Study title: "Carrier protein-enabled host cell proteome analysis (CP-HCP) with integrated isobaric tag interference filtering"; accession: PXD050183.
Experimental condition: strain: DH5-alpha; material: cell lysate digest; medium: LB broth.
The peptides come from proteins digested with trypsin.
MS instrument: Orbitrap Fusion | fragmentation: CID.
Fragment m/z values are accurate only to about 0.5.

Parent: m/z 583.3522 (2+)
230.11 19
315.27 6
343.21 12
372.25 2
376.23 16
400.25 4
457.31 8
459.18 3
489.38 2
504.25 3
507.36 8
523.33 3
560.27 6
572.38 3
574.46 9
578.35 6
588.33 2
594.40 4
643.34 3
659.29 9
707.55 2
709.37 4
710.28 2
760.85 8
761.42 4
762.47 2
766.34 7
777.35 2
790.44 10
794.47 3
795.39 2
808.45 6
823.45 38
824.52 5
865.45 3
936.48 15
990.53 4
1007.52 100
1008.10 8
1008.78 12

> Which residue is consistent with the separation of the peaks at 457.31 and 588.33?
The interval measures 131.02 and matches methionine (M), residue mass 131.04.

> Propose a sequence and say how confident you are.
(tmt)-LGGMAMK(tmt), 0.99

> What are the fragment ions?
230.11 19 ?
315.27 6 a1
343.21 12 b1
372.25 2 a2
376.23 16 y1
400.25 4 b2
457.31 8 b3
459.18 3 ?
489.38 2 y2-H2O
504.25 3 ?
507.36 8 y2
523.33 3 ?
560.27 6 ?
572.38 3 ?
574.46 9 parent-H2O++
578.35 6 y3
588.33 2 b4
594.40 4 ?
643.34 3 ?
659.29 9 b5
707.55 2 ?
709.37 4 y4
710.28 2 y4 iso1
760.85 8 ?
761.42 4 ?
762.47 2 ?
766.34 7 y5
777.35 2 ?
790.44 10 b6
794.47 3 ?
795.39 2 ?
808.45 6 ?
823.45 38 y6
824.52 5 y6 iso1
865.45 3 ?
936.48 15 ?
990.53 4 ?
1007.52 100 ?
1008.10 8 ?
1008.78 12 ?

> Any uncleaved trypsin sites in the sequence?
None.